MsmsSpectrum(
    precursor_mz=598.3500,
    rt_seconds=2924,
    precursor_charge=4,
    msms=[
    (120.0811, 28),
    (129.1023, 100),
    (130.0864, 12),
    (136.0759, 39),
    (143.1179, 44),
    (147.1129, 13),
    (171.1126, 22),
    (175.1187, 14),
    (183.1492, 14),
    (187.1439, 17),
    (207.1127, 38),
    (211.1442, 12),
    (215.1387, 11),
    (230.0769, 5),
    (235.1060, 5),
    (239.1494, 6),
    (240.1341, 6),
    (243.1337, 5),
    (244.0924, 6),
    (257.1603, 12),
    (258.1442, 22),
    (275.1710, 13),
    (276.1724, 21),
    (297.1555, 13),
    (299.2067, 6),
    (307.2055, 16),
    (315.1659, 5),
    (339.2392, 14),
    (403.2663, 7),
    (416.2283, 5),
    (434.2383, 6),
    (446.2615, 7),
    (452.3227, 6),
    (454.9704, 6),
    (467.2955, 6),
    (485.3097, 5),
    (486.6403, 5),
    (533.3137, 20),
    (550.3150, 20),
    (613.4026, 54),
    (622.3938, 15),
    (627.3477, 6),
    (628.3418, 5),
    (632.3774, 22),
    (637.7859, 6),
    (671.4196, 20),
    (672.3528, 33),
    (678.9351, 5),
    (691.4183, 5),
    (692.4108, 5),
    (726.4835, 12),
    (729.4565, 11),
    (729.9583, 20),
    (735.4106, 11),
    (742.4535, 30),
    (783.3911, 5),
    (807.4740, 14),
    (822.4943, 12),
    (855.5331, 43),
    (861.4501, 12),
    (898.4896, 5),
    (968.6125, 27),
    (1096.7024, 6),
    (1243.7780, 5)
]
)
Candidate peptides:
* AYKAVVNDATIFKLELPLKQK with an M+1 precursor (0.85)
Elemental formula: C112H185N27O30 | Share of listed intensity explained: 77% | Source protein: Cullin-5 (CUL5, Q93034) | Location: 372-392 | Organism: Homo sapiens | Observed mass: 2389.371 Da (M+1 peak) | Order taken from the database: A1-Y2, K3-A4, P17-L18
Peak labels:
129.1023  y1-H2O
613.4026  y5
143.1179  int AV-CO
855.5331  y7
136.0759  immonium Y
207.1127  a2
120.0811  immonium F
968.6125  y8
632.3774  b6
171.1126  int AV
258.1442  y2-NH3
276.1724  int FK
533.3137  b5
729.9583  y12(2+) M+1
187.1439  int TI-CO
307.2055  y5(2+)
622.3938  y10(2+)
183.1492  int LP-CO
339.2392  int PLK
275.1710  y2
147.1129  y1
726.4835  y6
822.4943  y14(2+)
211.1442  int LP
861.4501  b8
130.0864  y1-NH3
257.1603  y2-H2O
729.4565  y12(2+)
215.1387  int TI
403.2663  y3
452.3227  int LPLK
434.2383  b4
1096.7024  y9
467.2955  int PLKQ
299.2067  int KAV
1243.7780  y10
678.9351  y11(2+)
416.2283  b4-H2O
235.1060  b2
486.6403  y12(3+)
243.1337  int LE
230.0769  int ND

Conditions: The sample analysed here came from Homo sapiens. Protease: trypsin. The fragments were produced by HCD.